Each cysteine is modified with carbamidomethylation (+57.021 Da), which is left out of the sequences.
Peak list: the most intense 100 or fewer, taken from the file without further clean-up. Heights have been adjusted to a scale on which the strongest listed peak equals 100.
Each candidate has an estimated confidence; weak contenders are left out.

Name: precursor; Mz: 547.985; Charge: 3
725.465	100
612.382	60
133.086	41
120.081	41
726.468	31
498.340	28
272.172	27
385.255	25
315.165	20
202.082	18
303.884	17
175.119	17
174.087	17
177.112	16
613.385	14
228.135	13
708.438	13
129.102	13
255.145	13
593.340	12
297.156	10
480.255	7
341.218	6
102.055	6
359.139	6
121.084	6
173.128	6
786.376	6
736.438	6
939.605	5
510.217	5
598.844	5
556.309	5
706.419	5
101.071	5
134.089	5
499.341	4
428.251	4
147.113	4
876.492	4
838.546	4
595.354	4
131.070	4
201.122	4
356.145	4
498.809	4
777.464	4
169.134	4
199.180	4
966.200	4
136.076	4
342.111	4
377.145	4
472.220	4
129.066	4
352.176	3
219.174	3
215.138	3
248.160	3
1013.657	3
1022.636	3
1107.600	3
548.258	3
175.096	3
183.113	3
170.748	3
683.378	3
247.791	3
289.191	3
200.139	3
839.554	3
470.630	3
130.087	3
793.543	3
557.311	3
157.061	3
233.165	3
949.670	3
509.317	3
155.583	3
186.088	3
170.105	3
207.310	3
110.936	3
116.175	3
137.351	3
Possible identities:
#1 NSLIQM[Oxidation]TILNLLPR | near certain, 99%
Modifications: oxidation on M6 | Calculated mass: 1640.9284 Da | Matched intensity: 61% | Bonds covered: 12 of 13 | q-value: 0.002 | Protein's organism: Homo sapiens
Fragment annotation: y6 (725.47), y5 (612.38), y6 M+1 (726.47), y4 (498.34), y2 (272.17), y3 (385.26), b3 (315.17), b2 (202.08), y1 (175.12), a2 (174.09), y5 M+1 (613.39), internal-LN (228.14), y6-NH3 (708.44), y2-NH3 (255.15), b3-H2O (297.16), internal-ILN (341.22), internal-SL-CO (173.13), b7-H2O (786.38), y8 (939.61), y10-H2O^2 (598.84), b5 (556.31), immonium Q (101.07), y4 M+1 (499.34), b4 (428.25), y7 (838.55), y5-NH3 (595.35), internal-SL (201.12), internal-TI (215.14), y9-CH4SO (1022.64), internal-SL-H2O (183.11), internal-LN-CO (200.14), y7 M+1 (839.55), b5 M+1 (557.31)

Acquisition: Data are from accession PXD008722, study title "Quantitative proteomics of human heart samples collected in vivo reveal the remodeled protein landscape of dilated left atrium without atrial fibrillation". Organism(s): Homo sapiens. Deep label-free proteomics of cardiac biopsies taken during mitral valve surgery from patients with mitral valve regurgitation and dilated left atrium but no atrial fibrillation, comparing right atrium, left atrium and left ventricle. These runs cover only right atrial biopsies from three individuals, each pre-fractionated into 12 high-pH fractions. The sample: material: right atrium biopsy; clinical group: mitral valve regurgitation; fraction: 7. The protease here was trypsin. Mass spectrometer Q Exactive, fragmentation HCD.